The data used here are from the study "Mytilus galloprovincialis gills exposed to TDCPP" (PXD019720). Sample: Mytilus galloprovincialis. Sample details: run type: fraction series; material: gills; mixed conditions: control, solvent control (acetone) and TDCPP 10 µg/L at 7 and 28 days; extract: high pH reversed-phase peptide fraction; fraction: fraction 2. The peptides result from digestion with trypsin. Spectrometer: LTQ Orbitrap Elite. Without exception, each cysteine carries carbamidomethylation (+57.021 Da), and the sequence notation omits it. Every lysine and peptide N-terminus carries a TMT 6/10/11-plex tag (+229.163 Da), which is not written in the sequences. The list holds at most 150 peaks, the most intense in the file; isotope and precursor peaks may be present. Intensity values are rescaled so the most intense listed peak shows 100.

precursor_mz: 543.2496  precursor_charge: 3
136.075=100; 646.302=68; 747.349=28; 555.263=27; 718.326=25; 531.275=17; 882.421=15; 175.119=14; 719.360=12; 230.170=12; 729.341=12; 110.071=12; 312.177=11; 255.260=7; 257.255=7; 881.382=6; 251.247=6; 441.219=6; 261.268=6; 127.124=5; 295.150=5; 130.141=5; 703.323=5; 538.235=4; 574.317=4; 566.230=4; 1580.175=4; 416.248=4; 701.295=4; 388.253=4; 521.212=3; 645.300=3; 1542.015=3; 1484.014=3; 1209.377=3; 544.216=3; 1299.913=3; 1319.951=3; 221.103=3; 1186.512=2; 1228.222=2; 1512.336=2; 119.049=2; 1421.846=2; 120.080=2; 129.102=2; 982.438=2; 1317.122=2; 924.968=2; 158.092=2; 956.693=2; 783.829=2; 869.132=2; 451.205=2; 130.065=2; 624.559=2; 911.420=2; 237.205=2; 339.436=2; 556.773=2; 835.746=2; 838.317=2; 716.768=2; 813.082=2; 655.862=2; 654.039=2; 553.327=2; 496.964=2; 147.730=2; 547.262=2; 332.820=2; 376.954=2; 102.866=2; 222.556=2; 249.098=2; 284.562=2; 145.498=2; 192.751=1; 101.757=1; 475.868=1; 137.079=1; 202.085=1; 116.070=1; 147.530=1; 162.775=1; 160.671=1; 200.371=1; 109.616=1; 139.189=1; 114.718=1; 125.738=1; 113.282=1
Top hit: WDDTYYNEHR
Confidence: almost certain
Close rivals: none
PTMs: only the fixed ones
Formula: C70[13C]4H99N18[15N]O23
Monoisotopic mass: 1626.7266 Da
Matched intensity: 68%
Protein: Cilia- and flagella-associated protein 97 (MGAL_10B037556, A0A8B6G465)
Protein's organism: Mytilus galloprovincialis
Measured neutral mass: 1626.727 Da
Residues whose order the peaks leave open: none
What each peak is: 175.119: y1 | 312.177: y2 | 441.219: y3 | 555.263: y4 | 718.326: y5 | 881.382: y6 | 982.438: y7 | 416.248: b1 | 531.275: b2 | 646.302: b3 | 747.349: b4 | 158.092: y1-NH3 | 295.150: y2-NH3 | 538.235: y4-NH3 | 701.295: y5-NH3 | 729.341: b4-H2O | 388.253: a1 | 544.216: internal YNEH | 110.071: Imm-H | 136.075: Imm-Y | 230.170: intact tag | 127.124: reporter | 130.141: reporter | 137.079: Imm-Y 13C